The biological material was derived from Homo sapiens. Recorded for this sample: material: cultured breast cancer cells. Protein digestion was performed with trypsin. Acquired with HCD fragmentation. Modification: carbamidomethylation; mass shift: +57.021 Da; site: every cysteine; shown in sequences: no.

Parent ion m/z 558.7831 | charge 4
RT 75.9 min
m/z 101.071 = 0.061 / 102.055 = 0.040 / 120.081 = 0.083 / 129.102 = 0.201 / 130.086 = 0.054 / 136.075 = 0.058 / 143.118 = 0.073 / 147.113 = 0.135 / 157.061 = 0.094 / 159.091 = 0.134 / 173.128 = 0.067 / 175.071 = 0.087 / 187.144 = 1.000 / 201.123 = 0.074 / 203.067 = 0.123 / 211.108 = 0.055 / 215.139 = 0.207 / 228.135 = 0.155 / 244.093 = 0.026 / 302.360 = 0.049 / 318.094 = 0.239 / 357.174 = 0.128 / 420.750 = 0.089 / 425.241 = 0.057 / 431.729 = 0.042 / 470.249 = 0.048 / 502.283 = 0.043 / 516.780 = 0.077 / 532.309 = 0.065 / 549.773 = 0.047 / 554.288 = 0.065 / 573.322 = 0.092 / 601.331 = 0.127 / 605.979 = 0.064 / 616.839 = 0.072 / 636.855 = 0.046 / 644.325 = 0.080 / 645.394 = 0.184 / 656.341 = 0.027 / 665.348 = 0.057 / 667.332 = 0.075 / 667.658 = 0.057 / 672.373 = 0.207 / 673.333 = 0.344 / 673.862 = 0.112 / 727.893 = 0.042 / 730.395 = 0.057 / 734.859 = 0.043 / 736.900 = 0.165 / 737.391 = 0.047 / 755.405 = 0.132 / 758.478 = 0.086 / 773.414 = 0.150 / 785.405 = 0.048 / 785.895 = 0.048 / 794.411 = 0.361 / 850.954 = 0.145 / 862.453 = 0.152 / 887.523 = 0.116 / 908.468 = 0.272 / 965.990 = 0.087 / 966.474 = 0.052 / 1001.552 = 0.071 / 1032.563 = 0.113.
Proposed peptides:
1. TLSDDLDEAAKEFQEKHKK [very strong]
Mods: none; Formula: C96H154N26O35; Theoretical neutral mass: 2231.1070 Da; Precursor mass error: -1.7 ppm; Intensity explained: 60%; Backbone bonds with an ion: 10 of 18; Species: Homo sapiens; Order taken from the database: T1-L2, K11-K18
Fragment assignments: {"187.144": "a2", "794.411": "y13++", "673.333": "y17+++", "908.468": "y15++", "318.094": "internal SDD", "672.373": "y11++", "215.139": "b2", "129.102": "y1-H2O", "736.900": "y12++", "850.954": "y14++", "147.113": "y1", "601.331": "y9++", "203.067": "internal SD", "175.071": "internal SD-CO", "965.990": "y16++", "120.081": "Imm-F", "644.325": "y16+++", "201.123": "internal LS", "173.128": "internal LS-CO", "554.288": "p-H2O++++", "605.979": "y15+++", "101.071": "Imm-Q", "130.086": "y1-NH3", "785.405": "y13-H2O++", "785.895": "y13-NH3++", "636.855": "y10++", "727.893": "y12-H2O++", "102.055": "Imm-E"}